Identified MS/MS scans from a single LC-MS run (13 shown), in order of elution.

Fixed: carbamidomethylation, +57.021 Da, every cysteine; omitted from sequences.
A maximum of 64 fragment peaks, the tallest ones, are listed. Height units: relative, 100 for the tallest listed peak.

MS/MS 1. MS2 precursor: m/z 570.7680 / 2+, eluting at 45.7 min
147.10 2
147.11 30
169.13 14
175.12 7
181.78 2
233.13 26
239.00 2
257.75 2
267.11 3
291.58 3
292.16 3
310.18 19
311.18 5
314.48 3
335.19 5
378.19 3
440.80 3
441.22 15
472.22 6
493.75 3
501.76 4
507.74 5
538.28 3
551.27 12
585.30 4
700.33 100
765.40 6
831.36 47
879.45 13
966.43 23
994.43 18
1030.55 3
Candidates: {"LDRAEDMYK": "85%"}
Modified residues: none
Marked peaks: 147.11 is y1, 292.16 is y2-H2O, 310.18 is y2, 441.22 is y3, 472.22 is internal-DRAE, 585.30 is b5, 700.33 is b6, 831.36 is b7, 994.43 is b8

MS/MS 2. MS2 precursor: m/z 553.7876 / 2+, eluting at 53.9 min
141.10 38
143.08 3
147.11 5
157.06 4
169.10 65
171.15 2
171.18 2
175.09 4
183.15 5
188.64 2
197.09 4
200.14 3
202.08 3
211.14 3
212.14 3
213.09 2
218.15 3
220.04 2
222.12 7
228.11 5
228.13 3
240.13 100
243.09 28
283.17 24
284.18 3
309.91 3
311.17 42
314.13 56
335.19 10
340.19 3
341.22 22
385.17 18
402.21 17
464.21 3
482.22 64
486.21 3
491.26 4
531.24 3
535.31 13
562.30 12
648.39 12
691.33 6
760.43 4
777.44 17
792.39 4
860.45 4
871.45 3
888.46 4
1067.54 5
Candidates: {"NSQEISLTSK": "90%"}
Modified residues: none
Marked peaks: 147.11 is y1, 202.08 is b2, 335.19 is y3, 535.31 is y5, 648.39 is y6, 777.44 is y7, 888.46 is y8-NH3

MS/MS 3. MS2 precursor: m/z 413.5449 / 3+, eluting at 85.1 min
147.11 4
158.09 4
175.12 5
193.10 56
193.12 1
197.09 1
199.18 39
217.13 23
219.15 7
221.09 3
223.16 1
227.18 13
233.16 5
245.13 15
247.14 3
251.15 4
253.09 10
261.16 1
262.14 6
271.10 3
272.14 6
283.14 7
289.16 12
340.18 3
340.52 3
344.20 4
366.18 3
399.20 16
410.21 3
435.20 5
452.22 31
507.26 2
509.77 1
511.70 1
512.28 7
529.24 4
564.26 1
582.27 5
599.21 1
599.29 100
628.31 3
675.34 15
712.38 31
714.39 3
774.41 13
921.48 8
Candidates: {"GYPFVYLHDK": "99%"}
Modified residues: none
Marked peaks: 147.11 is y1, 193.10 is a2, 221.09 is b2, 262.14 is y2, 340.18 is y8³⁺, 340.52 is y8³⁺+i, 344.20 is internal-PFV, 366.18 is internal-LHD, 399.20 is y3, 410.21 is internal-FVY, 507.26 is internal-YPFV, 509.77 is y8²⁺, 512.28 is y4, 529.24 is internal-YLHD, 675.34 is y5, 774.41 is y6, 921.48 is y7

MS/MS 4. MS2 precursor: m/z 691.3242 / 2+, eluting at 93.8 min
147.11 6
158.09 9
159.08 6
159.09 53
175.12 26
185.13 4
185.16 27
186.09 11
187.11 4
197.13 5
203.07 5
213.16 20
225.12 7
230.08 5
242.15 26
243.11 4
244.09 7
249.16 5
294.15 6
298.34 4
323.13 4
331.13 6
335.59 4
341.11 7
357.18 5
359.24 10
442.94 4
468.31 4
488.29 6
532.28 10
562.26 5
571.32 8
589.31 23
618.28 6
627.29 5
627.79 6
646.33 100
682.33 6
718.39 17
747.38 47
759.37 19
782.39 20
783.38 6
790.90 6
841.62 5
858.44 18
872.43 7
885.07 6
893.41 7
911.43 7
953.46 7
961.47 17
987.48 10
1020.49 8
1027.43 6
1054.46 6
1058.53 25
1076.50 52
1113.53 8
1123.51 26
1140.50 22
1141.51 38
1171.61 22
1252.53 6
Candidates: {"LQDNEFM[+15.9949]EALR": "99%"}
Modified residues: oxidation on M7
Marked peaks: 158.09 is y1-NH3, 175.12 is y1, 225.12 is b2-NH3, 242.15 is b2, 357.18 is b3, 359.24 is y3, 488.29 is y4, 571.32 is y5-CH4SO, 618.28 is y5-NH3, 682.33 is precursor-H2O²⁺, 718.39 is y6-CH4SO, 782.39 is y6, 893.41 is y7-H2O, 911.43 is y7, 961.47 is y8-CH4SO, 1076.50 is y9-CH4SO, 1140.50 is y9

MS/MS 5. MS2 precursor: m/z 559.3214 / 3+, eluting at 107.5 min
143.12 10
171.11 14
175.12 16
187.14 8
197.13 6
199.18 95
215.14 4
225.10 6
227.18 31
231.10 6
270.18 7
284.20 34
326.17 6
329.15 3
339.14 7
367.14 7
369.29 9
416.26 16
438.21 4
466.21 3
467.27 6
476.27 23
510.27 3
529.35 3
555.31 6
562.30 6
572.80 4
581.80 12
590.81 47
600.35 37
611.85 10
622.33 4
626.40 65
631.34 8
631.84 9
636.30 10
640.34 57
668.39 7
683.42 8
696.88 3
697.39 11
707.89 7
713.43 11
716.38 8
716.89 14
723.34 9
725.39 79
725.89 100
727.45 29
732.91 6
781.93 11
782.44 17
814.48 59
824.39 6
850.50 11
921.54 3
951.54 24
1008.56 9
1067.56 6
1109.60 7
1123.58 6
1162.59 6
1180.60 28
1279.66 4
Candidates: {"LLGLVGGDHSTPLGAIR": "99%"}
Modified residues: none
Marked peaks: 143.12 is internal-LG-CO, 171.11 is internal-LG, 175.12 is y1, 199.18 is a2, 225.10 is internal-HS, 227.18 is b2, 270.18 is internal-GLV, 284.20 is b3, 329.15 is internal-VGGD, 367.14 is internal-GGDH, 416.26 is y4, 467.27 is y9-H2O²⁺, 476.27 is y9²⁺, 529.35 is y5, 562.30 is y11²⁺, 581.80 is y12-H2O²⁺, 590.81 is y12²⁺, 626.40 is y6, 631.34 is y13-H2O²⁺, 631.84 is y13-H2O²⁺+i, 640.34 is y13²⁺, 696.88 is y14²⁺, 716.38 is y15-H2O²⁺, 716.89 is y15-H2O²⁺+i, 725.39 is y15²⁺, 725.89 is y15²⁺+i, 727.45 is y7, 781.93 is y16²⁺, 782.44 is y16²⁺+i, 814.48 is y8, 951.54 is y9, 1123.58 is y11, 1162.59 is y12-H2O, 1180.60 is y12
Probably co-isolated: LTELLTSAHIPNLTR (3+), giving 215.14 is b2, 600.35 is y5, 713.43 is y6, 1008.56 is y9, 1109.60 is y10

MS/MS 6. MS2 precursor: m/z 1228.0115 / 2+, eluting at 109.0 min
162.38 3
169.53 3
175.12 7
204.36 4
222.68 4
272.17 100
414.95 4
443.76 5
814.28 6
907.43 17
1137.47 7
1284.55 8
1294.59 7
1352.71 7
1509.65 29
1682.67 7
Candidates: {"TASFNYDM[+15.9949]PQFDDGNYVSDPR": "90%"}
Modified residues: oxidation on M8
Marked peaks: 175.12 is y1, 272.17 is y2, 907.43 is y8, 1137.47 is y10, 1284.55 is y11, 1509.65 is y13

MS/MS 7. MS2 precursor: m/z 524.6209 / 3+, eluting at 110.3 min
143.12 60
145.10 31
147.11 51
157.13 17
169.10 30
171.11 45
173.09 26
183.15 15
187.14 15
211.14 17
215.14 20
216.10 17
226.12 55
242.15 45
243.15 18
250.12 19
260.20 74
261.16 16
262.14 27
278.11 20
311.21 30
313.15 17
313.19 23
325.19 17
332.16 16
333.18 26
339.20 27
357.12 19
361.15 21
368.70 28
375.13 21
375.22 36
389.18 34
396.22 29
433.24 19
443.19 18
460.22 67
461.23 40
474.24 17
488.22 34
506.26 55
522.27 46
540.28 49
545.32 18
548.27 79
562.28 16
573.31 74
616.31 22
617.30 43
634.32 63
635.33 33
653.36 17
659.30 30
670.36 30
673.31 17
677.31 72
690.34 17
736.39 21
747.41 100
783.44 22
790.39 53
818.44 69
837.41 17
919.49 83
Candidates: {"VAGSPAGITALQMDIK": "99%"}
Modified residues: none
Marked peaks: 143.12 is a2, 147.11 is y1, 171.11 is b2, 216.10 is internal-AGS, 226.12 is internal-PAG, 242.15 is internal-AGI, 260.20 is y2, 313.15 is internal-AGSP, 313.19 is internal-ALQ, 339.20 is internal-PAGI, 375.13 is internal-QMD, 375.22 is y3, 488.22 is internal-LQMD, 506.26 is y4, 522.27 is b7-H2O, 540.28 is b7, 616.31 is y5-H2O, 617.30 is y5-NH3, 634.32 is y5, 653.36 is b8, 736.39 is b9-H2O, 747.41 is y6, 818.44 is y7, 919.49 is y8

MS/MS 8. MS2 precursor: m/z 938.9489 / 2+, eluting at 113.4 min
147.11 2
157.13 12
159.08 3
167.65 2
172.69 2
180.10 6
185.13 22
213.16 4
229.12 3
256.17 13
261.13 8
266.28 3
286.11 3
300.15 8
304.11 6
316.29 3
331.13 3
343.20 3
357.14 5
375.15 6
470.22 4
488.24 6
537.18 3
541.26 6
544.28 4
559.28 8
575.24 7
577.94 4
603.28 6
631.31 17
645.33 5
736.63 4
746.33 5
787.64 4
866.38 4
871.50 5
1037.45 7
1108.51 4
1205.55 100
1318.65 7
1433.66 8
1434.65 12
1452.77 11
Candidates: {"ALASTDLPAGAYDSSYFK": "99%"}
Modified residues: none
Marked peaks: 147.11 is y1, 157.13 is a2, 159.08 is internal-AS, 185.13 is b2, 229.12 is internal-DL, 256.17 is b3, 286.11 is internal-STD-H2O, 304.11 is internal-STD, 343.20 is b4, 375.15 is internal-ASTD, 541.26 is b6-H2O, 544.28 is y4, 559.28 is b6, 575.24 is internal-PAGAYD, 603.28 is y11²⁺, 631.31 is y5, 746.33 is y6, 1037.45 is y9, 1108.51 is y10, 1205.55 is y11, 1318.65 is y12, 1433.66 is y13

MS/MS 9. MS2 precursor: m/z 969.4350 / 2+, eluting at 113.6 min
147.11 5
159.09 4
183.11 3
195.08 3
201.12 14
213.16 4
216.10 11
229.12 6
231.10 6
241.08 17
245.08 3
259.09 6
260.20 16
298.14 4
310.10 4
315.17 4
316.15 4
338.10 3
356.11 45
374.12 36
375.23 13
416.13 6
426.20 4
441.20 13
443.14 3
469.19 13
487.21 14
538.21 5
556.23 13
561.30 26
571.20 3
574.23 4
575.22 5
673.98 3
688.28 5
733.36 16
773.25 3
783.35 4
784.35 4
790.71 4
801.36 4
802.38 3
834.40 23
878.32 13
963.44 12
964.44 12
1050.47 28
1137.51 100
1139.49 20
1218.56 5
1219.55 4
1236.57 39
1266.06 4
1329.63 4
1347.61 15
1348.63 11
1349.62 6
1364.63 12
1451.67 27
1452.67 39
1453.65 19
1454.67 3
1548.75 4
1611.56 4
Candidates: {"EEDLSQVSSETGDWDLK": "99%"}
Modified residues: none
Marked peaks: 147.11 is y1, 159.09 is imm W, 183.11 is internal-LS-H2O, 201.12 is internal-LS, 216.10 is internal-SQ, 229.12 is internal-DL, 231.10 is a2, 241.08 is b2-H2O, 245.08 is internal-ED, 259.09 is b2, 260.20 is y2, 315.17 is internal-SQV, 356.11 is b3-H2O, 374.12 is b3, 375.23 is y3, 469.19 is b4-H2O, 487.21 is b4, 556.23 is b5-H2O, 561.30 is y4, 574.23 is b5, 733.36 is y6, 783.35 is b7-H2O, 784.35 is b7-NH3, 801.36 is b7, 834.40 is y7, 963.44 is y8, 964.44 is y8+i, 1050.47 is y9, 1137.51 is y10, 1218.56 is y11-H2O, 1219.55 is y11-NH3, 1236.57 is y11, 1347.61 is y12-NH3, 1364.63 is y12, 1451.67 is y13, 1452.67 is y13+i

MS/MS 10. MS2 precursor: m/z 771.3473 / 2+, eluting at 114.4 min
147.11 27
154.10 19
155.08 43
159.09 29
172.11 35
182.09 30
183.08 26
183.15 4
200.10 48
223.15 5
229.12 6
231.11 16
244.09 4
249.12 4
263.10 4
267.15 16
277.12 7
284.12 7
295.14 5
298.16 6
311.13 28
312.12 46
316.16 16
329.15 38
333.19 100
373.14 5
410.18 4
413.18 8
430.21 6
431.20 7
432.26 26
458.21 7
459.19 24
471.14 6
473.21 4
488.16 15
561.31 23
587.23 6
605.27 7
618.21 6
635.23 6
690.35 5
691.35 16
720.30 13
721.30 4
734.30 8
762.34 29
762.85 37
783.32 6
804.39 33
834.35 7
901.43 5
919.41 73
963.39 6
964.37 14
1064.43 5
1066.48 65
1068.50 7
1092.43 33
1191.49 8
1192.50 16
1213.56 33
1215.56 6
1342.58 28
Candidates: {"QAEFFDNEEVWK": "99%"}
Modified residues: none
Marked peaks: 147.11 is y1, 159.09 is imm W, 172.11 is a2, 182.09 is b2-H2O, 183.08 is b2-NH3, 200.10 is b2, 229.12 is internal-EV, 244.09 is internal-NE, 249.12 is internal-EF-CO, 263.10 is internal-FD, 267.15 is internal-FF-CO, 277.12 is internal-EF, 295.14 is internal-FF, 311.13 is b3-H2O, 312.12 is b3-NH3, 316.16 is y2-NH3, 329.15 is b3, 333.19 is y2, 373.14 is internal-NEE, 432.26 is y3, 458.21 is b4-H2O, 459.19 is b4-NH3, 488.16 is internal-DNEE, 561.31 is y4, 605.27 is b5-H2O, 690.35 is y5, 720.30 is b6-H2O, 762.34 is precursor-H2O²⁺, 762.85 is precursor-H2O²⁺+i, 804.39 is y6, 834.35 is b7-H2O, 919.41 is y7, 963.39 is b8-H2O, 964.37 is b8-NH3, 1066.48 is y8, 1092.43 is b9-H2O, 1191.49 is b10-H2O, 1213.56 is y9, 1342.58 is y10

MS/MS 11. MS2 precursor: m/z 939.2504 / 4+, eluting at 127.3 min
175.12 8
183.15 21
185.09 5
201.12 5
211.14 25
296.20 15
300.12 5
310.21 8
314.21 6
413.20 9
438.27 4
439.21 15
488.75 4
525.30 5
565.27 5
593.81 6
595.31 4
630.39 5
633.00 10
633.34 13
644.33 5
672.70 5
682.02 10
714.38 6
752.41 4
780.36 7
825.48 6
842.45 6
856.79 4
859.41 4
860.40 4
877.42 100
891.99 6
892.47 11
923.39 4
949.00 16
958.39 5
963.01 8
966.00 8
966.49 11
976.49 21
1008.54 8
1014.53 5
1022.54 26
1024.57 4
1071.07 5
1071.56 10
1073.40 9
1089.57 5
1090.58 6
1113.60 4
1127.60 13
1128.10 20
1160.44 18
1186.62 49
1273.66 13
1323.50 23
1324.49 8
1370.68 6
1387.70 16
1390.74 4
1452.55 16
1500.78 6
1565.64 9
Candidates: {"IPSDISLVLAGHTHGGQVNFPIINSPIVPSQFQDR": "99%"}
Modified residues: none
Marked peaks: 175.12 is y1, 183.15 is a2, 185.09 is internal-PS, 201.12 is internal-IS, 211.14 is b2, 296.20 is internal-ISL-H2O, 300.12 is internal-PSD, 310.21 is internal-PIV, 314.21 is internal-ISL, 413.20 is b4, 438.27 is internal-PIIN, 439.21 is y7²⁺, 488.75 is y8²⁺, 525.30 is internal-PIINS, 565.27 is y4, 593.81 is y10²⁺, 595.31 is b6-H2O, 633.00 is b19³⁺, 633.34 is b19³⁺+i, 682.02 is b20³⁺, 714.38 is b21³⁺, 780.36 is y6, 825.48 is b8, 842.45 is b17²⁺, 856.79 is b25³⁺, 859.41 is y7-H2O, 860.40 is y7-NH3, 877.42 is y7, 891.99 is b18²⁺, 949.00 is b19²⁺, 976.49 is y8, 1022.54 is b20²⁺, 1071.07 is b21²⁺, 1071.56 is y9-H2O, 1089.57 is y9, 1090.58 is y9+i, 1127.60 is b22²⁺, 1128.10 is b22²⁺+i, 1186.62 is y10, 1273.66 is y11, 1370.68 is y12-NH3, 1387.70 is y12, 1500.78 is y13

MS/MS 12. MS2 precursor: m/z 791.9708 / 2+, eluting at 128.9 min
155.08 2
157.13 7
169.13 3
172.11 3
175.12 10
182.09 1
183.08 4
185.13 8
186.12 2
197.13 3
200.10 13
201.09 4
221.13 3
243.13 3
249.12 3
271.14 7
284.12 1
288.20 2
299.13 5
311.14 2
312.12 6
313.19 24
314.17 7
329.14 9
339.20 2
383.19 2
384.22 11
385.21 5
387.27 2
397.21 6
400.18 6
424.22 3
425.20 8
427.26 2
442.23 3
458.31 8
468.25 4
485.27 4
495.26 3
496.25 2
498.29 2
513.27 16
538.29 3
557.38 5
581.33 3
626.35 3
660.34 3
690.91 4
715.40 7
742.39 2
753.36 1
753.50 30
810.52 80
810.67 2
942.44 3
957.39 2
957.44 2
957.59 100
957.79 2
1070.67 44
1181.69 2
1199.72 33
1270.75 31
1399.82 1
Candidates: {"LAQAEIFGPVVAVIR": "99%"}
Modified residues: none
Marked peaks: 155.08 is internal-GP, 157.13 is a2, 169.13 is internal-PV-CO, 172.11 is internal-AQ-CO, 175.12 is y1, 183.08 is internal-AE-H2O, 185.13 is b2, 197.13 is internal-PV, 200.10 is internal-AQ, 201.09 is internal-AE, 243.13 is internal-EI, 271.14 is internal-AQA, 288.20 is y2, 311.14 is internal-QAE-H2O, 313.19 is b3, 329.14 is internal-QAE, 384.22 is b4, 387.27 is y3, 400.18 is internal-AQAE, 442.23 is internal-QAEI, 458.31 is y4, 485.27 is a5, 495.26 is b5-H2O, 513.27 is b5, 557.38 is y5, 626.35 is b6, 690.91 is y13-H2O²⁺, 753.50 is y7, 810.52 is y8, 957.59 is y9, 1070.67 is y10, 1199.72 is y11, 1270.75 is y12

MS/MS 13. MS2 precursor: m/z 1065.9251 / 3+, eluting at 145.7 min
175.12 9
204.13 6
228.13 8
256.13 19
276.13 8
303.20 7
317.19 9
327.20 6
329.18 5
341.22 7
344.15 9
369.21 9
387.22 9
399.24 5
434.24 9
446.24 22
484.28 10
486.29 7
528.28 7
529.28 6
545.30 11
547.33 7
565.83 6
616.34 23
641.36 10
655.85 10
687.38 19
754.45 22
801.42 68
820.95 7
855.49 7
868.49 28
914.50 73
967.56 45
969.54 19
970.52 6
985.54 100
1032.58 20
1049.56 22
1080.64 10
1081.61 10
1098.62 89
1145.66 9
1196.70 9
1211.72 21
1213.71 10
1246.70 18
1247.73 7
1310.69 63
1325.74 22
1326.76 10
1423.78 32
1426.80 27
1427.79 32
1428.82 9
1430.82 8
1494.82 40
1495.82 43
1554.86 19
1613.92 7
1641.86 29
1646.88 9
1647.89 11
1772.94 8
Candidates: {"RIEEIINVIDDIAFQTNLLALNAAVEAAR": "90%"}
Modified residues: none
Marked peaks: 175.12 is y1, 228.13 is internal-IN, 256.13 is b4-NH3²⁺, 276.13 is internal-FQ, 317.19 is y3, 327.20 is internal-INV, 329.18 is internal-TNL, 341.22 is internal-IIN, 369.21 is b6-NH3²⁺, 399.24 is b3, 446.24 is y4, 484.28 is b8²⁺, 528.28 is b4, 545.30 is y5, 616.34 is y6, 641.36 is b5, 655.85 is b11²⁺, 687.38 is y7, 754.45 is b6, 801.42 is y8, 868.49 is b7, 914.50 is y9, 967.56 is b8, 985.54 is y10, 1049.56 is b18²⁺, 1080.64 is b9, 1081.61 is y11-NH3, 1098.62 is y11, 1211.72 is y12, 1310.69 is b11, 1325.74 is y13, 1423.78 is b12, 1426.80 is y14, 1494.82 is b13, 1495.82 is b13+i, 1554.86 is y15, 1641.86 is b14, 1772.94 is y17

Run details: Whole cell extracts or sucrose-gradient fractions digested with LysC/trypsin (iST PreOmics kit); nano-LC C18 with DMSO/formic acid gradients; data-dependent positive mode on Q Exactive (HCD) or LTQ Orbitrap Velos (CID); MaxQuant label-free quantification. Proteolytic enzyme: trypsin. For these spectra the fragmentation method was HCD.